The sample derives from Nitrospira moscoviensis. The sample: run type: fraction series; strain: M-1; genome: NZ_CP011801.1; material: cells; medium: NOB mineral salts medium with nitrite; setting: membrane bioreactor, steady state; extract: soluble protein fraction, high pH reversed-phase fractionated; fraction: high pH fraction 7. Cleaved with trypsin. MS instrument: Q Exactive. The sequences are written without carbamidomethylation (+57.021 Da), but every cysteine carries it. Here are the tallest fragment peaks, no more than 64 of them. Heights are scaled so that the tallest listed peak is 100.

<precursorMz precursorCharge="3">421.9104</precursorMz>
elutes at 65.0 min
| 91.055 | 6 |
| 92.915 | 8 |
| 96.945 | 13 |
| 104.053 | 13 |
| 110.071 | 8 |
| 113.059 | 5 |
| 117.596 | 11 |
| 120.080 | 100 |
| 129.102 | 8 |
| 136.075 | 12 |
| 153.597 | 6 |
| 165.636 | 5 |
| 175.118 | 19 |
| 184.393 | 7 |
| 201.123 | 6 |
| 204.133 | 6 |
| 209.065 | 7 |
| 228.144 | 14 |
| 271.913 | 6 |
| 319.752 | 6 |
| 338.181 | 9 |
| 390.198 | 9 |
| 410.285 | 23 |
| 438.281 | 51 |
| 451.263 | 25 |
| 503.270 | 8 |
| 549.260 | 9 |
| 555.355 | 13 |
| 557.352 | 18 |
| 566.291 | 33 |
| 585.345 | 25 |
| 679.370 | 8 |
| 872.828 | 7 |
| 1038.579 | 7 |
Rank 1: RAPLFLDLYR
Estimated confidence: confident
Elemental formula: C60H94N16O14 | Calculated monoisotopic mass: 1262.7135 Da | Precursor error: -3.3 ppm | Matched intensity: 68% | Bonds covered: 7 of 9 | From protein: Putative 2-oxoglutarate-Fe(II) oxygenase superfamily (NITMOv2_0492, A0A0K2G7K3) | Position in protein: 84-93 | Precursor neutral mass: 1262.709 Da
Annotated peaks: {"F immonium": 120.08, "Y immonium": 136.08, "y(1)": 175.12, "b(2)": 228.14, "y(2)": 338.18, "a(4)": 410.29, "b(4)": 438.28, "y(3)": 451.26, "y(4)-NH3": 549.26, "a(5)": 557.35, "y(4)": 566.29, "b(5)": 585.35, "y(5)": 679.37}